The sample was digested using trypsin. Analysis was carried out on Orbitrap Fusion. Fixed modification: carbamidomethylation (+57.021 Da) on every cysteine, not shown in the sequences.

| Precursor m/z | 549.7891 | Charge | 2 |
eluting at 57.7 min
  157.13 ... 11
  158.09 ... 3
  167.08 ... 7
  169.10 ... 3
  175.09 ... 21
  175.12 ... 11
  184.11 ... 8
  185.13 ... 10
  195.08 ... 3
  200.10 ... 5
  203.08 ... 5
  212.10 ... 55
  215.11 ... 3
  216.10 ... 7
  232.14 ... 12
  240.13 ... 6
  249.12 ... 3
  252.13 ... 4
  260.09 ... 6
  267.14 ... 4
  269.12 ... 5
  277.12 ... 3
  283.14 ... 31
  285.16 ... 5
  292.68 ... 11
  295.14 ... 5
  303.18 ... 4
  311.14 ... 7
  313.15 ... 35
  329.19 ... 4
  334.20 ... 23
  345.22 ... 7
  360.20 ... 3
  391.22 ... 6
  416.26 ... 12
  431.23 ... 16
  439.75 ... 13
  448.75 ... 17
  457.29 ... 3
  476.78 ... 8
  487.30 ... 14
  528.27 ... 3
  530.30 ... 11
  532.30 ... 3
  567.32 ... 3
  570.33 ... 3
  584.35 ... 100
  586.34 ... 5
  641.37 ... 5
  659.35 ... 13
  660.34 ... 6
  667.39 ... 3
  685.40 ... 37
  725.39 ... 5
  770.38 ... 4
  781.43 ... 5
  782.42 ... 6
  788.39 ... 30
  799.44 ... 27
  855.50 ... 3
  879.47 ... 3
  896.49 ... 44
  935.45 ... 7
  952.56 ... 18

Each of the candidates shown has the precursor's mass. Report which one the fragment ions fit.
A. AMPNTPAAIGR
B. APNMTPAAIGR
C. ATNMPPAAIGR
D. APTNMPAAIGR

Result: A, AMPNTPAAIGR. Compare the matched b and y ions: 12 for A, 10 for B, 7 for C and 8 for D.

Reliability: very strong, 99%
What each peak is:
m/z 157.13: AI-CO internal
m/z 158.09: y1-NH3
m/z 169.10: PA internal
m/z 175.09: a2
m/z 175.12: y1
m/z 184.11: PN-CO internal
m/z 185.13: AI internal
m/z 203.08: b2
m/z 212.10: PN internal
m/z 215.11: y2-NH3
m/z 216.10: NT internal
m/z 232.14: y2
m/z 240.13: PAA internal
m/z 292.68: y6²⁺
m/z 295.14: PNT-H2O internal
m/z 313.15: PNT internal
m/z 334.20: y7-H2O²⁺
m/z 345.22: y3
m/z 391.22: y8-H2O²⁺
m/z 416.26: y4
m/z 439.75: y9-H2O²⁺
m/z 448.75: y9²⁺
m/z 487.30: y5
m/z 567.32: y6-NH3
m/z 584.35: y6
m/z 667.39: y7-H2O
m/z 685.40: y7
m/z 781.43: y8-H2O
m/z 782.42: y8-NH3
m/z 799.44: y8
m/z 879.47: y9-NH3
m/z 896.49: y9
Probably co-isolated: YFEEVAQGR, 2+, precursor 549.76. Ions: b2 311.14, y3 360.20, y4 431.23, y5 530.30, y6 659.35, y7 788.39, y8 935.45